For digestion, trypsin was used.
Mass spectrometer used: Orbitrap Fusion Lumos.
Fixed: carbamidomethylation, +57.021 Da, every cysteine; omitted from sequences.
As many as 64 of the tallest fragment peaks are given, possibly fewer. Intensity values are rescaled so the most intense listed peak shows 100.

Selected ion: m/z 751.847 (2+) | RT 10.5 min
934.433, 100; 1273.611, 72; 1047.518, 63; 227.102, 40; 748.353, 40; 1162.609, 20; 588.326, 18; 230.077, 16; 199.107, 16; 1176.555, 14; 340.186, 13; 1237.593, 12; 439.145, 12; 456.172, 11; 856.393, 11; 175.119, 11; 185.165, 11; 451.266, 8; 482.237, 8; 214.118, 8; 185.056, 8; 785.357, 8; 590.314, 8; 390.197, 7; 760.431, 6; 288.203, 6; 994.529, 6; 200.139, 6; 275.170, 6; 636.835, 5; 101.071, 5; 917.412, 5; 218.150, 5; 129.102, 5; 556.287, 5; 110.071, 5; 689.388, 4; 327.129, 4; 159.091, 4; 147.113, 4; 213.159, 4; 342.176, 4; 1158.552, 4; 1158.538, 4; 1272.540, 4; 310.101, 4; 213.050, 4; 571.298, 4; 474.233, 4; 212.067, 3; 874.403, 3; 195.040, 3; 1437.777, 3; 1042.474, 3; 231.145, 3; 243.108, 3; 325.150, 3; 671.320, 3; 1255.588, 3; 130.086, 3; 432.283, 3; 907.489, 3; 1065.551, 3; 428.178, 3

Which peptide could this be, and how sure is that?
DNPEIWCHYLR
Posterior probability: 0.99

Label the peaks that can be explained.
immonium H = 110.071; immonium W = 159.091; y1 = 175.119; internal PE-CO = 199.107; b2-H2O = 212.067; b2-NH3 = 213.050; internal PE = 227.102; b2 = 230.077; y2 = 288.203; b3-NH3 = 310.101; b3 = 327.129; internal PEI = 340.186; a4 = 428.178; b4-NH3 = 439.145; y3 = 451.266; b4 = 456.172; y4-NH3 = 571.298; y4 = 588.326; y5 = 748.353; y6-NH3 = 917.412; y6 = 934.433; y7 = 1047.518; y8-H2O = 1158.552; y8 = 1176.555; y9 = 1273.611

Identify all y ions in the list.
y1, y2, y3, y4, y5, y6, y7, y8 and y9.

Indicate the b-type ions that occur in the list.
b2, b3 and b4.

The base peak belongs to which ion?
m/z: 934.433 | Ion: y6 | Description: the last 6 residues (WCHYLR), charge 1+